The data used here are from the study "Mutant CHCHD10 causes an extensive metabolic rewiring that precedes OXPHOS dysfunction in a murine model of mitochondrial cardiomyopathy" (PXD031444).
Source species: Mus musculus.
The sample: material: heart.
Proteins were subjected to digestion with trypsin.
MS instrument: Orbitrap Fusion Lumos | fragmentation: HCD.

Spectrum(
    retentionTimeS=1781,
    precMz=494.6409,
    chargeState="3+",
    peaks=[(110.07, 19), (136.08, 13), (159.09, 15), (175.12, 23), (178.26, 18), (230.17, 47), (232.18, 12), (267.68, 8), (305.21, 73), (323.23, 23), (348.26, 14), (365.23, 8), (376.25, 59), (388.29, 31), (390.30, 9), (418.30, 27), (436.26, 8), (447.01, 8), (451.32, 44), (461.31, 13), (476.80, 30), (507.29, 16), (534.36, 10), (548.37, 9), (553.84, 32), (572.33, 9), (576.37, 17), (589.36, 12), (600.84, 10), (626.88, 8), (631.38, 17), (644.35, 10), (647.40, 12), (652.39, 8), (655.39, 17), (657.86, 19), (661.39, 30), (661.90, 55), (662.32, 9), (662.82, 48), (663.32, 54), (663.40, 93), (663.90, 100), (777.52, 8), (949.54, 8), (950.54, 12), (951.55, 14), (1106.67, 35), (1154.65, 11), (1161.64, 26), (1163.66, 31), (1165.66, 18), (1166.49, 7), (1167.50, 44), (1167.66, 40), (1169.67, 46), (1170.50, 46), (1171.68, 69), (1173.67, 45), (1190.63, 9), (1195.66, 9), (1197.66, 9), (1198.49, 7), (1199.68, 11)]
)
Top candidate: [+304.2071]-APTGPFK[+304.2071]R (90%)
Molecular formula: C56[13C]14H114N14[15N]4O16
Calculated mass: 1480.9011 Da
Share of listed intensity explained: 16%
Species: Mus musculus
Neutral mass: 1480.901 Da
Peaks accounted for: 175.12 y1 | 305.21 cleaved tag | 348.26 a1 | 376.25 b1 | 553.84 y7^2 | 631.38 b4 | 1106.67 y7